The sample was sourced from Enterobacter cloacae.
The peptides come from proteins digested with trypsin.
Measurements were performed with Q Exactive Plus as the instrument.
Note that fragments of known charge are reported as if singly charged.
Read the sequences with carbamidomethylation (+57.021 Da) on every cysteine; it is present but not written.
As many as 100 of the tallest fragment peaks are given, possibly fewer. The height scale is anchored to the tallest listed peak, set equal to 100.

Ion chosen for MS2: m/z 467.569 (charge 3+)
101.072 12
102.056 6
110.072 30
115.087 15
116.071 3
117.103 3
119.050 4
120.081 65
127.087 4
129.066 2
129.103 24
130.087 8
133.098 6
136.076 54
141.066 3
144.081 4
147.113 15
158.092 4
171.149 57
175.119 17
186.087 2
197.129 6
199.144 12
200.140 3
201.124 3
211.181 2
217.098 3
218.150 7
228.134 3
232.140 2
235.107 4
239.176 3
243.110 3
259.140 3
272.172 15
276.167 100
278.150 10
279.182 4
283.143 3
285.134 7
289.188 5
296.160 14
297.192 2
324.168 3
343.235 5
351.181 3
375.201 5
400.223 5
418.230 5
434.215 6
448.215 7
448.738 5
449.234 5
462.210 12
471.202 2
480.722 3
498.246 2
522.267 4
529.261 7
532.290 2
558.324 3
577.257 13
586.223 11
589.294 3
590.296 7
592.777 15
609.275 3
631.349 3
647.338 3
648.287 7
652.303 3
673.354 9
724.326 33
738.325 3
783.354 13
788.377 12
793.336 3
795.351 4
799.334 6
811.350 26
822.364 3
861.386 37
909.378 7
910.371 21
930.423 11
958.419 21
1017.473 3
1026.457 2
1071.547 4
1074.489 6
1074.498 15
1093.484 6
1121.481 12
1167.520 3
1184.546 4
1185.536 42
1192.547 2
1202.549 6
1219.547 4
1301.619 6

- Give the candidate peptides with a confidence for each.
  VVQGGVHFEGDTR - very high

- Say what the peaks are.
  101.072 Imm-Q, 102.056 Imm-E, 110.072 Imm-H, 120.081 Imm-F, 158.092 y1-NH3, 171.149 a2, 175.119 y1, 186.087 internal-QG, 199.144 b2, 200.140 internal-VQ-CO, 228.134 internal-VQ, 243.110 internal-QGG, 259.140 y2-NH3, 276.167 y2, 285.134 internal-HF, 351.181 internal-GGVH, 448.215 y4, 471.202 internal-HFEG, 577.257 y5, 592.777 y11-H2O++, 724.326 y6, 861.386 y7, 1017.473 y9, 1074.498 y10, 1184.546 y11-H2O, 1185.536 y11-NH3, 1202.549 y11, 1301.619 y12

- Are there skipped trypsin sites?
  None were missed.